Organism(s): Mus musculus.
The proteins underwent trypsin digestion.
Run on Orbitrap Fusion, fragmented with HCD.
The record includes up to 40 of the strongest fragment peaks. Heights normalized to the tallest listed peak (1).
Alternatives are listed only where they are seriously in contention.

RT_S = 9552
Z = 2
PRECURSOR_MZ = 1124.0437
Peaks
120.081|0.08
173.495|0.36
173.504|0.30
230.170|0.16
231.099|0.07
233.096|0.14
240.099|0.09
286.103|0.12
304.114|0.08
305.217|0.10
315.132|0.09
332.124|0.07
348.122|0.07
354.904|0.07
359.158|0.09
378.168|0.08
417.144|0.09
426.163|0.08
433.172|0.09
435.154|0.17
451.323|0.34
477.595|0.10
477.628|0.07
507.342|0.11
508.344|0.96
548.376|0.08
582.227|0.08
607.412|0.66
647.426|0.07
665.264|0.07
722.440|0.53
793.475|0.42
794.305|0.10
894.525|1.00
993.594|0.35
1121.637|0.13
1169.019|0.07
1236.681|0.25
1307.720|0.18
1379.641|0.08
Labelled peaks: Imm-F 120.081, int. TE 231.099, b2 233.096, int. TDS-H2O 286.103, int. TDS 304.114, whole tag 305.217, int. QAD 315.132, b3 348.122, int. TEQ 359.158, int. FTE 378.168, b4-H2O 417.144, b4 435.154, y1 451.323, y2 508.344, b5 582.227, y3 607.412, b6-H2O 665.264, y4 722.440, y5 793.475, b7-H2O 794.305, y6 894.525, y7 993.594, y8 1121.637, y9 1236.681, y10 1307.720
Likeliest peptide: MTDSFTEQADQVTADVGK(+304.21) 99%
PTMs: a TMTpro tag on K18 | Bond coverage: 14 of 17 | Species: Mus musculus | Neutral mass: 2246.073 Da